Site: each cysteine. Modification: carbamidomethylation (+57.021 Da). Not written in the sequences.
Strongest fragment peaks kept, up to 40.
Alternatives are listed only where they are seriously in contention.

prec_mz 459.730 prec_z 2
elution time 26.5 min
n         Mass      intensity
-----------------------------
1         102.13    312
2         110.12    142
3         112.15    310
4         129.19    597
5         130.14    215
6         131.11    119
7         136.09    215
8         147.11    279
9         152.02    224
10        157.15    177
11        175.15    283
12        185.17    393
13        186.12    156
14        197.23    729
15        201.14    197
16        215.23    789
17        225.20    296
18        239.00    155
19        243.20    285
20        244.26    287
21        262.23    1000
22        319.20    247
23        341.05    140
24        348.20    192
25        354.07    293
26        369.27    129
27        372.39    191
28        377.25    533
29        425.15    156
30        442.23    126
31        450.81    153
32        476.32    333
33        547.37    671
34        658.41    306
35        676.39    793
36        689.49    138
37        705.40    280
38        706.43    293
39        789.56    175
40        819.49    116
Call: ELEAVDSR
Confidence in the match: near certain, 99%
Alternative assignments: -
Elemental formula: C37H63N11O16 | Calculated monoisotopic mass: 917.4454 Da | Explained intensity: 49% | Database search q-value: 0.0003 | Source protein: Single-stranded DNA-binding protein DdrB (ddrB, Q9RY80) | Position in protein: 86-93 | Protein's organism: Deinococcus radiodurans | Neutral mass: 917.445 Da | Residues the ladder does not order: none
Marked peaks: 262.23 [y2] | 676.39 [y6] | 215.23 [a2] | 547.37 [y5] | 377.25 [y3] | 476.32 [y4] | 102.13 [a1] | 225.20 [b2-H2O] | 244.26 [y2-H2O] | 243.20 [b2] | 175.15 [y1] | 157.15 [y1-H2O] | 789.56 [y7] | 450.81 [precursor-H2O²⁺]

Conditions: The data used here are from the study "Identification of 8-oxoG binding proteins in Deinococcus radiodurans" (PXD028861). The biological source of the sample is Deinococcus radiodurans R1 = ATCC 13939 = DSM 20539. Conditions of this sample: strain: R1 (ATCC 13939); material: whole-cell lysate; genotype: wild type; treatment: 8-oxoG-modified RNA bait; medium: TGY; time: harvested at OD600 0.8; extract: RNA affinity pull-down eluate. Digested with trypsin. Fragmentation was done with HCD. Fragment tolerance: 0.5 m/z.